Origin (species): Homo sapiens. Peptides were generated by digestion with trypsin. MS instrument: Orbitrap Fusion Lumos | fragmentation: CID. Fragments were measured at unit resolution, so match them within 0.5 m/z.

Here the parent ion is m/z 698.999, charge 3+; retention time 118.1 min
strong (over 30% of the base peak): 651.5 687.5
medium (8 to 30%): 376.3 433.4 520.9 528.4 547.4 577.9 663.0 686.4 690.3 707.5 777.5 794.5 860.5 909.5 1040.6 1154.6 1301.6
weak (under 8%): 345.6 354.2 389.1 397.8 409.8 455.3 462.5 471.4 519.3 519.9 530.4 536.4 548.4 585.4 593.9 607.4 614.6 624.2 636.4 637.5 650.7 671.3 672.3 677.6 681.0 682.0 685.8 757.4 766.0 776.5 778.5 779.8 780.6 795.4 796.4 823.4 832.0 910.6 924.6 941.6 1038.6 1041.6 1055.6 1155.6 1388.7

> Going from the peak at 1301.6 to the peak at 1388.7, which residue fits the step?
Gap of 87.1 observed, consistent with residue mass 87.0 for serine (S).

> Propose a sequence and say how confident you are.
(+229.16)-YNEC(+57.02)LMNFSC(+57.02)NGK(+229.16)
Confidence: almost certain
Close rivals: -

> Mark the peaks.
y1 376.3, y5++ 397.8, y2 433.4, y6++ 471.4, b6++ 520.9, y7++ 528.4, y3-NH3 530.4, y3 547.4, y3 isotope 548.4, b7++ 577.9, y8++ 593.9, b3 636.4, b8++ 651.5, y4 707.5, y5-H2O 776.5, y5-NH3 777.5, y5-NH3 isotope 778.5, y5 794.5, y5 isotope 795.4, b4 796.4, b11++ 832.0, b12++ 860.5, b5 909.5, b5 isotope 910.6, y6-NH3 924.6, y6 941.6, y7-NH3 1038.6, b6 1040.6, b6 isotope 1041.6, y7 1055.6, b7 1154.6, b7 isotope 1155.6, b8 1301.6, b9 1388.7

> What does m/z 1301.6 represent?
m/z 1301.6: b8, the first 8 residues (YNECLMNF), charge 1+.

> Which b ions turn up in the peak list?
b3, b4, b5, b6, b7, b8, b9, b11 and b12.

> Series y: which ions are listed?
y1, y2, y3, y4, y5, y6, y7 and y8.